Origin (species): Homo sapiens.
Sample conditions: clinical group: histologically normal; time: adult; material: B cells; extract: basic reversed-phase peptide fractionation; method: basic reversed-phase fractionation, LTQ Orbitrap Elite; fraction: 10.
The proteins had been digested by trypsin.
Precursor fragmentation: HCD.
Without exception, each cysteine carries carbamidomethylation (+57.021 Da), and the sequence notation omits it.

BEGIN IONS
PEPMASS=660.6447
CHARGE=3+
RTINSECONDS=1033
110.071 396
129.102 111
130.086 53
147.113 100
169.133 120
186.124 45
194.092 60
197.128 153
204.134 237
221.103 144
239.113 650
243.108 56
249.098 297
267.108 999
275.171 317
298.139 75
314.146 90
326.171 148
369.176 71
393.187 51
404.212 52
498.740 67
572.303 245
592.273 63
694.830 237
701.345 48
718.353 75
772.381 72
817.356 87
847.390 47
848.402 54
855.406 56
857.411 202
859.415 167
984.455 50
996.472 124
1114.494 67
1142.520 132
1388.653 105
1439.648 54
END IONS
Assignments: [(147.113, "y1 +K"), (204.134, "y2 +G"), (275.171, "y3 +A"), (404.212, "y4 +E"), (572.303, "y6 +PA"), (701.345, "y7 +E"), (772.381, "y8 +A"), (859.415, "y9 +S"), (996.472, "y10 +H"), (498.740, "y10^2"), (1388.653, "y14"), (694.830, "y14^2"), (857.411, "y17^2 +PVQ[Deamidated]"), (267.108, "b2 +HE"), (592.273, "b5 +PVQ[Deamidated]"), (847.390, "b8 +PSA"), (984.455, "b9 +H"), (129.102, "y1-18"), (130.086, "y1-17"), (186.124, "y2-18"), (848.402, "y17-18^2"), (249.098, "b2-18"), (239.113, "a2"), (169.133, "internal PV-28"), (197.128, "internal PV"), (298.139, "internal AEP"), (326.171, "internal EPV"), (369.176, "internal AEPA"), (393.187, "internal PSAH"), (110.071, "imm(H)")]
Putative peptide: HEPVQ[Deamidated]PSAHHSAEPAEAGK, 99%
Formula: C84H126N26O30; Intensity explained: 87%; Bonds covered: 12 of 18; Protein match: Methyl-CpG-binding protein 2 (MECP2, P51608); Protein positions: 43-61; Taxon: Homo sapiens; Neutral mass: 1978.912 Da